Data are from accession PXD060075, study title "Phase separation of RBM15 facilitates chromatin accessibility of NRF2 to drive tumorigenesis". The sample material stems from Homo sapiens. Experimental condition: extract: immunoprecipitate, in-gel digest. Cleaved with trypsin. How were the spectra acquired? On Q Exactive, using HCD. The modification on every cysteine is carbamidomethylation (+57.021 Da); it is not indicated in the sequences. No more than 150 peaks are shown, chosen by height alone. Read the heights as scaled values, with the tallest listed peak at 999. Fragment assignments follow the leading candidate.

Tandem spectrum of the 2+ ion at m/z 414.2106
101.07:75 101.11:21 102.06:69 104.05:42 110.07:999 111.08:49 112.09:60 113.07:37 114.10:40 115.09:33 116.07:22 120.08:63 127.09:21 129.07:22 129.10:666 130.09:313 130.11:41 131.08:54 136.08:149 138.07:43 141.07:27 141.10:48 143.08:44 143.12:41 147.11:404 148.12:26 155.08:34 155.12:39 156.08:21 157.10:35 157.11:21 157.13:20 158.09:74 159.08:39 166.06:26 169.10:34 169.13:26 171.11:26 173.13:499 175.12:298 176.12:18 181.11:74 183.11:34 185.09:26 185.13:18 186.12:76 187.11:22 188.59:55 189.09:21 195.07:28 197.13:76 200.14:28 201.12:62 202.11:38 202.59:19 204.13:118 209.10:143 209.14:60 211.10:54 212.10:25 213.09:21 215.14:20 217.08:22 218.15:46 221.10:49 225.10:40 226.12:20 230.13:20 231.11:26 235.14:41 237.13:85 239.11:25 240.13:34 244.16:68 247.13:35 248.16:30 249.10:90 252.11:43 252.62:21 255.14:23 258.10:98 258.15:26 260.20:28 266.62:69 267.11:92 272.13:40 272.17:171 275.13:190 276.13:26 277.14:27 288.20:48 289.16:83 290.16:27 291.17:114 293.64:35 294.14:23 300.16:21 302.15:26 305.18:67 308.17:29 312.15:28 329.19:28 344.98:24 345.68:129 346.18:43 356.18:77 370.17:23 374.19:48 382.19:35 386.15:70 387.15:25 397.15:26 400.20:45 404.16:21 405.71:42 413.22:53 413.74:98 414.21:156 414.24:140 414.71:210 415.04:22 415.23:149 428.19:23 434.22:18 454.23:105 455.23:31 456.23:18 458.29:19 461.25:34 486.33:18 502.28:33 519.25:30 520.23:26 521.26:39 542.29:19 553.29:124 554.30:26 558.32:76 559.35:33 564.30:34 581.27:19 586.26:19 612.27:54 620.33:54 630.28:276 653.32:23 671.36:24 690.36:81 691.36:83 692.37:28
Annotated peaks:
y1	147.11
y2	204.13
y3	291.17
y4	454.23
y5	553.29
y6	690.36
y6++	345.68
b2	275.13
b3	374.19
y1-H2O	129.10
y1-NH3	130.09
y2-H2O	186.12
y2-NH3	187.11
b3-H2O	356.18
b4-H2O	519.25
a2	247.13
int(HVY)	400.20
imm. K	101.11
imm. H	110.07
imm. Y	136.08
imm. H M+1	111.08
y1-H2O M+1	130.11
y1 M+1	148.12
b2 M+1	276.13
y6++ M+1	346.18
y4 M+1	455.23
Peptide matches: {"HHVYSGK": "very high"}
Modifications: none | Formula: C37H54N12O10 | Share of listed intensity explained: 38% | Bonds covered: 6 of 6 | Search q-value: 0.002 | Neutral mass: 826.407 Da | Termini: one end was not made by the enzyme